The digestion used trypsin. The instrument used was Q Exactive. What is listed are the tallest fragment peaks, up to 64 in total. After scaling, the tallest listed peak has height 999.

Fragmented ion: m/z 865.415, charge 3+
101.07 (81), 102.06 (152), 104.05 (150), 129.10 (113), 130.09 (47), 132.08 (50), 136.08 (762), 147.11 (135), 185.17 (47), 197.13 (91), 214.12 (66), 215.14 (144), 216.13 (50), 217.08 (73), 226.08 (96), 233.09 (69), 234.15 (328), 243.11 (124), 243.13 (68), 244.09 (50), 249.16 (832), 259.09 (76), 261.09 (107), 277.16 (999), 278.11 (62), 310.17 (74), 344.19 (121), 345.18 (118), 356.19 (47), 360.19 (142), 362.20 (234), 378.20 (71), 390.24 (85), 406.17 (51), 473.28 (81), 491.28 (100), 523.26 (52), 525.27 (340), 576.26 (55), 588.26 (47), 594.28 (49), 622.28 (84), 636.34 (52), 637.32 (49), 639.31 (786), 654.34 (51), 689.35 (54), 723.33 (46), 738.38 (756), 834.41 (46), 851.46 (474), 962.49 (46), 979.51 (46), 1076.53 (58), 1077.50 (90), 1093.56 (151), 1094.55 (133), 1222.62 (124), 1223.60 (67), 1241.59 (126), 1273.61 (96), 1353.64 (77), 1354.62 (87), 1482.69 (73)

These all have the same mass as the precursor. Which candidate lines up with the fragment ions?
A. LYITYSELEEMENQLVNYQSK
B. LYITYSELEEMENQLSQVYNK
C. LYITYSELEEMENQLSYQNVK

A fits best. b and y ions that find a matching peak: 17 for A, 13 for B and 13 for C.

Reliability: 99%
What each peak is:
147.11 y1+
234.15 y2+
362.20 y3+
525.27 y4+
639.31 y5+
738.38 y6+
851.46 y7+
979.51 y8+
1093.56 y9+
1222.62 y10+
1353.64 y11+
1482.69 y12+
277.16 b2+
390.24 b3+
491.28 b4+
654.34 b5+
1241.59 b10+
129.10 y1-H2O+
130.09 y1-NH3+
216.13 y2-H2O+
344.19 y3-H2O+
345.18 y3-NH3+
622.28 y5-NH3+
962.49 y8-NH3+
1076.53 y9-NH3+
473.28 b4-H2O+
636.34 b5-H2O+
1094.55 b9-H2O+
1223.60 b10-H2O+
1354.62 b11-H2O+
249.16 a2+
197.13 internal IT-H2O
214.12 internal VN
215.14 internal IT
217.08 internal SE
226.08 internal EN-H2O
233.09 internal EM-CO
243.11 internal NQ
243.13 internal EL
244.09 internal EN
259.09 internal EE
261.09 internal EM
278.11 internal NY
356.19 internal NQL
360.19 internal YIT-H2O
378.20 internal YIT
406.17 internal NYQ
101.07 immonium Q
102.06 immonium E
104.05 immonium M
136.08 immonium Y